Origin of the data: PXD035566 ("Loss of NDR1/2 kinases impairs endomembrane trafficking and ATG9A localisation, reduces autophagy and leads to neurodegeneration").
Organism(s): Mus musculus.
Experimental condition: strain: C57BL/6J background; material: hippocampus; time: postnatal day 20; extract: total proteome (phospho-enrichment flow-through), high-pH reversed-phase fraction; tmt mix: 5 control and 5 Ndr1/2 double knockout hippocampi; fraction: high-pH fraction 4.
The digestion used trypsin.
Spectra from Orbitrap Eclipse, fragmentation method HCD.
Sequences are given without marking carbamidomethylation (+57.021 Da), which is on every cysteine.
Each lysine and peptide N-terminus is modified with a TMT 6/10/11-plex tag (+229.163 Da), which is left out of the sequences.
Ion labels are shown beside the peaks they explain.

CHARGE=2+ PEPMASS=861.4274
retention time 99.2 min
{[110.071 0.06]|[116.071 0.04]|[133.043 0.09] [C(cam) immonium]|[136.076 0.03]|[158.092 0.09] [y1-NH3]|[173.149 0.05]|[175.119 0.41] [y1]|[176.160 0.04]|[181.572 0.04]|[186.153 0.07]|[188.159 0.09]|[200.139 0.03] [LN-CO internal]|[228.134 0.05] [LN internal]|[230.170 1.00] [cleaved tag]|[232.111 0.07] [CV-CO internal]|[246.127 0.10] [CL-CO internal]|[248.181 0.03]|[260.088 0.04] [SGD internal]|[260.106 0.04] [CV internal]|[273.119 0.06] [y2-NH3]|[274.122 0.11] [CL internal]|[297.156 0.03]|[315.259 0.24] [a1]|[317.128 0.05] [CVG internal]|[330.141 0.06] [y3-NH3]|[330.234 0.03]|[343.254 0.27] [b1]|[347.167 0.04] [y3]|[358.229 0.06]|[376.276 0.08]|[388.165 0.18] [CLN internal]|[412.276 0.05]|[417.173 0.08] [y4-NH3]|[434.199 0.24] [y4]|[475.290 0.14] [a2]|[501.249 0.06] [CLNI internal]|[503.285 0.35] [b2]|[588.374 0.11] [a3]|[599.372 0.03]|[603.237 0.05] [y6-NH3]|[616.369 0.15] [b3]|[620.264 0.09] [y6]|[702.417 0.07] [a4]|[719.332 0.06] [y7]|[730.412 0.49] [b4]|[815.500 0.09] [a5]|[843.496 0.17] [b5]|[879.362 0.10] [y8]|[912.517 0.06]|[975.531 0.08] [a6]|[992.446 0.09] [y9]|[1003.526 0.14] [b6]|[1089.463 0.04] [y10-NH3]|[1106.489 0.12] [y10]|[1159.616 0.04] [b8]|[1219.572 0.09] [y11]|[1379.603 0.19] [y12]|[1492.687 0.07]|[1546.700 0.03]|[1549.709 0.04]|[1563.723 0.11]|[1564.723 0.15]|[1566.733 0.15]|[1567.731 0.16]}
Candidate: LCLNICVGESGDR - very strong, 99%
Elemental formula: C67[13C]4H121N20[15N]O24S2
Mass error: -2.1 ppm
Bonds covered: 11 of 12
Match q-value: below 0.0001
Source protein: Large ribosomal subunit protein uL5 (Rpl11, Q9CXW4)
Protein positions: 20-32
Protein's organism: Mus musculus
Precursor neutral mass: 1720.840 Da